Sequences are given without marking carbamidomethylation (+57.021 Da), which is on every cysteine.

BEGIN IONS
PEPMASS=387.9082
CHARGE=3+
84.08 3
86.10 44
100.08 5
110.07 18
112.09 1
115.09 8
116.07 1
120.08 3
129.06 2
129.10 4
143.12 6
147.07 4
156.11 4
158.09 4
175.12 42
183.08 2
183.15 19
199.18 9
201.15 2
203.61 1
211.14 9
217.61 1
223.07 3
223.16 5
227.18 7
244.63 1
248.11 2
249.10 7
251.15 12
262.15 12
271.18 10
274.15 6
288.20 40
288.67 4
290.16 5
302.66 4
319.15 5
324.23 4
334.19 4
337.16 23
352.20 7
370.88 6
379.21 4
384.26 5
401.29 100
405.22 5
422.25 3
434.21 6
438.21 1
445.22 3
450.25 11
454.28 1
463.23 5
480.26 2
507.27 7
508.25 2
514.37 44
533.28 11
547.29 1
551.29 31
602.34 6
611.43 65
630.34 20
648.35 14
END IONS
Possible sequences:
  AQHLTPLLLR (confidence 0.99)
PTMs: none | Elemental formula: C53H92N16O13 | Precursor mass error: -0.2 ppm | Explained intensity: 81% | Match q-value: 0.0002 | Precursor neutral mass: 1160.703 Da | Specificity: one end was not made by the enzyme | Residues the ladder does not order: A1-H3
Peak identities:
86.10 imm(L/I)
110.07 imm(H)
112.09 imm(R-NH3)
158.09 y1-NH3
175.12 y1
183.08 b2-NH3
183.15 int. PL-CO
199.18 int. LL-CO
201.15 y3++
211.14 int. PL
223.16 int. HL-CO
227.18 int. LL
251.15 int. HL
271.18 y2-NH3
288.20 y2
319.15 b3-H2O
324.23 int. PLL
334.19 int. HLT-H2O
337.16 b3
352.20 int. HLT
379.21 int. QHL
384.26 y3-NH3
401.29 y3
422.25 a4
450.25 b4
480.26 int. QHLT
514.37 y4
533.28 b5-H2O
551.29 b5
611.43 y5
630.34 b6-H2O
648.35 b6

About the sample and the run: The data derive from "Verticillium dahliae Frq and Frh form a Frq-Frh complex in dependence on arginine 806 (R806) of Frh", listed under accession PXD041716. This sample is of Verticillium dahliae JR2 origin. Mycelia grown 2 days in simulated xylem medium in light; GFP-trap pull-down; chloroform-methanol extraction; trypsin digestion with RapiGest; StageTip cleanup; LC-MS/MS on Q Exactive HF (HCD); MaxQuant/Perseus label-free analysis. The proteins underwent trypsin digestion. Instrument = Q Exactive HF. These are deconvoluted peaks, so an ion of higher charge, the precursor included, can appear at its 1+ m/z.